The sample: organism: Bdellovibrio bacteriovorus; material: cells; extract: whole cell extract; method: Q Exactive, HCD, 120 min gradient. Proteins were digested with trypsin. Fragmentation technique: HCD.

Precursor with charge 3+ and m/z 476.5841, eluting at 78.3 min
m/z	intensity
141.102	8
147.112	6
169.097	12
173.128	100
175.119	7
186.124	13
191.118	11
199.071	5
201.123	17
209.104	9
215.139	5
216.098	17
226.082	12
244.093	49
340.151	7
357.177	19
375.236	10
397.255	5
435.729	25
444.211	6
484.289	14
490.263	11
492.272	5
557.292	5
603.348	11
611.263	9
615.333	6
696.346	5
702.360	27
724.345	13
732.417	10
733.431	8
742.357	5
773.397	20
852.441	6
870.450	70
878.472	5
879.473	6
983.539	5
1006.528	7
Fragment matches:
- 175.119: y1 +R
- 375.236: y3 +SL
- 490.263: y4 +D
- 603.348: y5 +L
- 878.472: y7 +FQ
- 1006.528: y8 +Q
- 186.124: a2
Best candidate: NVAHQFQLDSLR [highly likely, 90%]
PTMs: none | Formula: C62H98N20O19 | Error: -0.9 ppm | Bonds covered: 6 of 11 | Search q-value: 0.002 | Protein: DSBA-like thioredoxin domain-containing protein (Bd1520, Q6MMV4) | Protein's organism: Bdellovibrio bacteriovorus | Neutral mass: 1426.730 Da | Order not fixed by the main ion series: N1-H4, F6-Q7, S10-L11
Probably co-isolated: SLNELPASMSHLK (3+), giving y1 147.112, b2 201.123, y3 397.255, b4 444.211, y4 484.289, b5 557.292, y5 615.333, y6 702.360, y7 773.397, y8 870.450, y9 983.539